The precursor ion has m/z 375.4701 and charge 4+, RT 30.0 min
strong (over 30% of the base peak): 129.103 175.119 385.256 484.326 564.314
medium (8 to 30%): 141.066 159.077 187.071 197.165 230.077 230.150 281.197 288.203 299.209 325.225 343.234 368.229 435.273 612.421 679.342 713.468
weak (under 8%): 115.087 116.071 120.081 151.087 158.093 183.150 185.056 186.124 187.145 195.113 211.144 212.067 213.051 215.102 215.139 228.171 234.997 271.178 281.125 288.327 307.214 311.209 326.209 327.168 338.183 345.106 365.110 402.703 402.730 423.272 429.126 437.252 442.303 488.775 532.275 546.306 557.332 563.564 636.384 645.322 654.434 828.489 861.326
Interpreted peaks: {"175.119": "y_1", "288.203": "y_2", "385.256": "y_3", "484.326": "y_4", "612.421": "y_5", "713.468": "y_6", "828.489": "y_7", "230.150": "b_2", "343.234": "b_3", "442.303": "b_4", "557.332": "b_5", "158.093": "y_1-NH3", "271.178": "y_2-NH3", "368.229": "y_3-NH3", "325.225": "b_3-H2O", "326.209": "b_3-NH3", "183.150": "internal PL-CO", "187.145": "internal TL-CO", "211.144": "internal PL", "215.102": "internal VD", "215.139": "internal TL", "228.171": "internal KV", "230.077": "internal DN", "345.106": "internal DND"}
Leading candidate: KTLVDNDTKVPLR - near certain
Formula: C65H115N19O21
Calculated monoisotopic mass: 1497.8515 Da
Precursor error: -0.1 ppm
Intensity explained: 55%
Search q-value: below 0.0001
Source protein: NADH-cytochrome b5 reductase (G4LXR9)
Location: 37-49

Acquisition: Taxon: Schistosoma mansoni. Experimental condition: material: esophageal fragment; time: adult, 45 days after mouse infection. Proteins were proteolysed with trypsin.